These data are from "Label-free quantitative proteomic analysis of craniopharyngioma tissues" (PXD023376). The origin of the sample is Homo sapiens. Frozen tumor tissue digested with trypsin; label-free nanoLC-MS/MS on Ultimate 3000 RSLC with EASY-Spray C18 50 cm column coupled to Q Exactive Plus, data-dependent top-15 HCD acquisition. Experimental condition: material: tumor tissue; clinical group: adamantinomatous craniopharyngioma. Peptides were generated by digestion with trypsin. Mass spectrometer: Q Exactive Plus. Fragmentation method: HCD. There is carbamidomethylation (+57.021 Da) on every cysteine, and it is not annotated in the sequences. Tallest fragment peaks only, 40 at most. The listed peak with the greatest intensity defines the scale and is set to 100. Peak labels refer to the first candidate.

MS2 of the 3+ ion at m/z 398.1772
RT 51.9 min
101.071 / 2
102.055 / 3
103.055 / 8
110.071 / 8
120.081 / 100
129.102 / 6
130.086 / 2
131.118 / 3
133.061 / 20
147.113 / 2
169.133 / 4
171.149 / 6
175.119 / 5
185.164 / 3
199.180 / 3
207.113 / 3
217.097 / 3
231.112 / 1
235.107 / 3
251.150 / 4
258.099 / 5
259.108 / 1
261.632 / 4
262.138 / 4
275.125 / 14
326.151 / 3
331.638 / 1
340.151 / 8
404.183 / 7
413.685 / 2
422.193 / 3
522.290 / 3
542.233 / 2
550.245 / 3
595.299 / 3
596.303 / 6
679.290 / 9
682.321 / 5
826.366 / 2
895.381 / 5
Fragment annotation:
m/z 133.061: y_2 +GG
m/z 275.125: b_2 +HH
m/z 422.193: b_3 +F
m/z 679.290: b_5 +QE
m/z 340.151: b_5++
m/z 826.366: b_6 +F
m/z 413.685: b_6++
m/z 404.183: b_3-H2O
m/z 331.638: b_5-NH3++
m/z 895.381: b_7-H2O
m/z 207.113: internal FS-CO
m/z 217.097: internal FS-H2O
m/z 235.107: internal FS
m/z 542.233: internal HFQE
m/z 101.071: imm(Q)
m/z 102.055: imm(E)
m/z 110.071: imm(H)
m/z 120.081: imm(F)
Peptide call: HHFQEFSFGG
Estimated probability: 0.99
Calculated monoisotopic mass: 1191.5098 Da
Precursor error: +0.0 ppm
Explained intensity: 70%
Cleavages seen: 5 of 9
Organism: Homo sapiens
Residues whose order the peaks leave open: Q4-E5, S7-F8